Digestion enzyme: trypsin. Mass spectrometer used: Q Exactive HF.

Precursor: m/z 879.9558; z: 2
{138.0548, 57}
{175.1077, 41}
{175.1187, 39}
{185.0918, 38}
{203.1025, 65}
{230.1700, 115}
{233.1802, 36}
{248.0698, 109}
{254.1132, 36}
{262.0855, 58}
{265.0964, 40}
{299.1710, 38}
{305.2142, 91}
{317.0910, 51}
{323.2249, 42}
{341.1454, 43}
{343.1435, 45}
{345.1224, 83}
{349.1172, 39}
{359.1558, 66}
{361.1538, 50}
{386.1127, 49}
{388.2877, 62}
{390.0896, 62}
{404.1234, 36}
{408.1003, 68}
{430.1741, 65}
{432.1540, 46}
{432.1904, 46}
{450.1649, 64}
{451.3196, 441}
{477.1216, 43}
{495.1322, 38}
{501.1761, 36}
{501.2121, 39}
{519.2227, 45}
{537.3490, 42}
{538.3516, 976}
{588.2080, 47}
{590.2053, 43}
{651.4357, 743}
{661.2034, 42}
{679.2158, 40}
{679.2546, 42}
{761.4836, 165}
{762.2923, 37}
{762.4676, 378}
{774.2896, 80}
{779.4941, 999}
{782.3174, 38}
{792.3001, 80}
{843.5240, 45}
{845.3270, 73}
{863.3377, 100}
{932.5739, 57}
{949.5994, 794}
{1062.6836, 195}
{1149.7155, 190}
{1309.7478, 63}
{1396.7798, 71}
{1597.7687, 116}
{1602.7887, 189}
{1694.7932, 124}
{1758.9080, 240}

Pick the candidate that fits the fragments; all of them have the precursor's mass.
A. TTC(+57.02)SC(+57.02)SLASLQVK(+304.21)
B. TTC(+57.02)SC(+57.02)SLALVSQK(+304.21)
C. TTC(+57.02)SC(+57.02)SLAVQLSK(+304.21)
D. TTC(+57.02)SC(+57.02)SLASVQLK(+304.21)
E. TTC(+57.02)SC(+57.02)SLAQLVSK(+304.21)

Answer: C
b and y ion matches: 8 for A, 8 for B, 11 for C, 8 for D and 9 for E.

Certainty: almost certain, 99%
Marked peaks: a2 = 175.1077, b2-H2O = 185.0918, b2 = 203.1025, internal C(+57.02)S = 248.0698, internal TC(+57.02) = 262.0855, internal AVQ = 299.1710, cleaved tag = 305.2142, internal C(+57.02)SL-H2O = 343.1435, b3-H2O = 345.1224, internal TC(+57.02)S = 349.1172, internal C(+57.02)SL = 361.1538, internal C(+57.02)SC(+57.02)-H2O = 390.0896, internal C(+57.02)SC(+57.02) = 408.1003, b4-H2O = 432.1540, internal C(+57.02)SLA = 432.1904, b4 = 450.1649, y1 = 451.3196, internal C(+57.02)SC(+57.02)S = 495.1322, y2 = 538.3516, y3 = 651.4357, b6-H2O = 679.2158, y4-H2O = 761.4836, y4-NH3 = 762.4676, y4 = 779.4941, b7-H2O = 792.3001, b8-H2O = 863.3377, y6-NH3 = 932.5739, y6 = 949.5994, y7 = 1062.6836, y8 = 1149.7155, y9 = 1309.7478, y10 = 1396.7798, parent = 1758.9080